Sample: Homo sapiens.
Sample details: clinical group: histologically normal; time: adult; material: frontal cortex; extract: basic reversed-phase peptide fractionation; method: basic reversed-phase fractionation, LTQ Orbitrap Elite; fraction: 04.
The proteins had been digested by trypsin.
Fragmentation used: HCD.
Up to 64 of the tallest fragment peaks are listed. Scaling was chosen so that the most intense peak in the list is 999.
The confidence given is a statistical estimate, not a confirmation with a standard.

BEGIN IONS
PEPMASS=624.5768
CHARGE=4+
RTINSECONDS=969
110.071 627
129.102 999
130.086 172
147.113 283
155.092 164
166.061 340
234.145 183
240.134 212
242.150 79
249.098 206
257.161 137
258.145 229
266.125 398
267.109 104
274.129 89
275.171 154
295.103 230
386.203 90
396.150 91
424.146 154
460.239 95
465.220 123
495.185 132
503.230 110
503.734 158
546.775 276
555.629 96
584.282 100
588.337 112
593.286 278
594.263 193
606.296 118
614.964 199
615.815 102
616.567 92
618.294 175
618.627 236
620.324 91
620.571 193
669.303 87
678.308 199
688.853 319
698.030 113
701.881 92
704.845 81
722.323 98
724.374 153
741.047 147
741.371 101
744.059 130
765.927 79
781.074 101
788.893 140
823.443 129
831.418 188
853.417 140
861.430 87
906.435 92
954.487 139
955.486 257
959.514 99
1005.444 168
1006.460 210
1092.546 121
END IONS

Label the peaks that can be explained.
147.113 -> y1; 275.171 -> y2; 588.337 -> y5; 831.418 -> y7; 959.514 -> y8; 701.881 -> y12^2; 765.927 -> y13^2; 823.443 -> y14^2; 744.059 -> y19^3; 266.125 -> b2; 465.220 -> b4; 594.263 -> b5; 722.323 -> b6; 704.845 -> b12^2; 555.629 -> b14^3; 954.487 -> b16^2; 698.030 -> b18^3; 741.047 -> b19^3; 129.102 -> y1-18; 130.086 -> y1-17; 257.161 -> y2-18; 258.145 -> y2-17; 386.203 -> y3-18; 249.098 -> b2-17; 620.324 -> parent-17^4; 110.071 -> immonium H; 620.571 -> parent-17^4+i

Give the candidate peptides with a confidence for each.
{"HQAQEQKDKVSEKKDQALEQK": "very strong"}

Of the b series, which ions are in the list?
b2, b4, b5, b6, b12, b14, b16, b18 and b19.